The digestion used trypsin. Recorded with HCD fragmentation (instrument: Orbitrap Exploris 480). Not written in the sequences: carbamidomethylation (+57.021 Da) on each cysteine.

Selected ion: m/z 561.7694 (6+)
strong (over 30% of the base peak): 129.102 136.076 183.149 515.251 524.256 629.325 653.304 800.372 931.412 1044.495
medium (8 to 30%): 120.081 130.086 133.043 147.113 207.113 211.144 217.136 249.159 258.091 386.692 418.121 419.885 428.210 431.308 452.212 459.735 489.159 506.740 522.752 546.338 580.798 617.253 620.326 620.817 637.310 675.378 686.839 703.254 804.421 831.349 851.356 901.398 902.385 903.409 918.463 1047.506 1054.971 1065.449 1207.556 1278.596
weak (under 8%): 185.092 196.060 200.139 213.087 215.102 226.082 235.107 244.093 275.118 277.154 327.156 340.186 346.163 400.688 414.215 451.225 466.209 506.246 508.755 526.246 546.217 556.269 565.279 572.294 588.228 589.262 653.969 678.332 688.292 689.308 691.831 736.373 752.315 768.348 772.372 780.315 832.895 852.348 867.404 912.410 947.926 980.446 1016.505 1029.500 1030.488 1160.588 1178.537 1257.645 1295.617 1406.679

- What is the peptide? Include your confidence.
  YARFDFMLYAKPCCAVDPIENEEDRKK
ID confidence: 99%
Not ruled out: none found

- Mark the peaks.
  120.081 -> immonium F | 129.102 -> y1-H2O | 130.086 -> y1-NH3 | 133.043 -> immonium C(cam) | 136.076 -> immonium Y | 147.113 -> y1 | 183.149 -> int(PI-CO) | 185.092 -> int(DP-CO) | 200.139 -> int(AK) | 207.113 -> a2 | 211.144 -> int(PI) | 213.087 -> int(DP) | 215.102 -> int(VD) | 226.082 -> int(EN-H2O) | 235.107 -> b2 | 244.093 -> int(EN) | 249.159 -> int(LY-CO) | 258.091 -> int(PC) | 277.154 -> int(LY) | 327.156 -> b5++ | 340.186 -> int(PIE) | 400.688 -> b6++ | 418.121 -> int(PCC) | 419.885 -> y10+++ | 431.308 -> y3 | 451.225 -> y7-NH3++ | 459.735 -> y7++ | 466.209 -> b7++ | 489.159 -> int(PCCA) | 515.251 -> y8-H2O++ | 522.752 -> b8++ | 524.256 -> y8++ | 546.217 -> int(KPCC) | 546.338 -> y4 | 580.798 -> y9++ | 588.228 -> int(PCCAV) | 620.817 -> y10-NH3++ | 629.325 -> y10++ | 653.304 -> b5 | 653.969 -> y16+++ | 675.378 -> y5 | 686.839 -> y11++ | 703.254 -> int(PCCAVD) | 736.373 -> y12++ | 772.372 -> a6 | 800.372 -> b6 | 804.421 -> y6 | 903.409 -> b14-H2O++ | 912.410 -> b14++ | 918.463 -> y7 | 931.412 -> b7 | 947.926 -> b15++ | 980.446 -> y16++ | 1016.505 -> a8 | 1029.500 -> y8-H2O | 1030.488 -> y8-NH3 | 1044.495 -> b8 | 1047.506 -> y8 | 1054.971 -> b17++ | 1160.588 -> y9 | 1207.556 -> b9 | 1257.645 -> y10 | 1278.596 -> b10 | 1406.679 -> b11

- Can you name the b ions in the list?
  b2, b5, b6, b7, b8, b9, b10, b11, b14, b15 and b17.

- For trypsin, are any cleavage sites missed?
  3 left uncut: after R3, R25 and K26.

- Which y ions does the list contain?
  y1, y3, y4, y5, y6, y7, y8, y9, y10, y11, y12 and y16.

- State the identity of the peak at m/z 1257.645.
  Assignment for m/z 1257.645: y10, i.e. the last 10 residues (PIENEEDRKK), charge 1+.